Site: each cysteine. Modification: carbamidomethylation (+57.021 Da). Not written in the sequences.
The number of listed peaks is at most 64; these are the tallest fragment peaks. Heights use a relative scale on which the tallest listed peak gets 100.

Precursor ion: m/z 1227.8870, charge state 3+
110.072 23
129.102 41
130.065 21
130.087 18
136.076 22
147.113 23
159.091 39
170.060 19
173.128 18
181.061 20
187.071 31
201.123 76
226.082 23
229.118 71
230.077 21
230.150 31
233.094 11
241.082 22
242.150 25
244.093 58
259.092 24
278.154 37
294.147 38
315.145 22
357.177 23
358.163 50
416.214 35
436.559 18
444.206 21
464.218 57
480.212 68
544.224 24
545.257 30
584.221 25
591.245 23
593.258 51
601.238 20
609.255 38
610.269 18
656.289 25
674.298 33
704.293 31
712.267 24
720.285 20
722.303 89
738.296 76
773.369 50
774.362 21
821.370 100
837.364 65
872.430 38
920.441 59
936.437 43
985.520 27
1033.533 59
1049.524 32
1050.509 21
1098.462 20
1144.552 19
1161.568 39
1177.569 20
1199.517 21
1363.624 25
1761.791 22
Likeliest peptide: VEEMVQNHMTYSLQDVGGDANWQLVVEEGEM(ox)K
Est. probability: 0.75
Not ruled out: VEEMVQNHM(ox)TYSLQDVGGDANWQLVVEEGEMK - 0.15
Positional isomers that this scan does not fully resolve.
Taxon: Homo sapiens
Marked peaks, assuming the first: 110.072 [immonium H], 129.102 [y1-H2O], 130.087 [y1-NH3], 136.076 [immonium Y], 147.113 [y1], 159.091 [immonium W], 201.123 [a2], 229.118 [b2], 230.077 [internal GGD], 230.150 [y2-CH4SO], 244.093 [internal GDA], 294.147 [y2], 357.177 [internal LQD], 358.163 [b3], 416.214 [y4-CH4SO], 444.206 [internal SLQD], 480.212 [y4], 545.257 [y5-CH4SO], 591.245 [y5-H2O], 609.255 [y5], 674.298 [y6-CH4SO], 720.285 [y6-H2O], 738.296 [y6], 773.369 [y7-CH4SO], 837.364 [y7], 872.430 [y8-CH4SO], 936.437 [y8], 985.520 [y9-CH4SO], 1049.524 [y9], 1098.462 [b9], 1177.569 [y10], 1199.517 [b10]

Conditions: Organism of origin: Homo sapiens. Method used for fragmentation: HCD.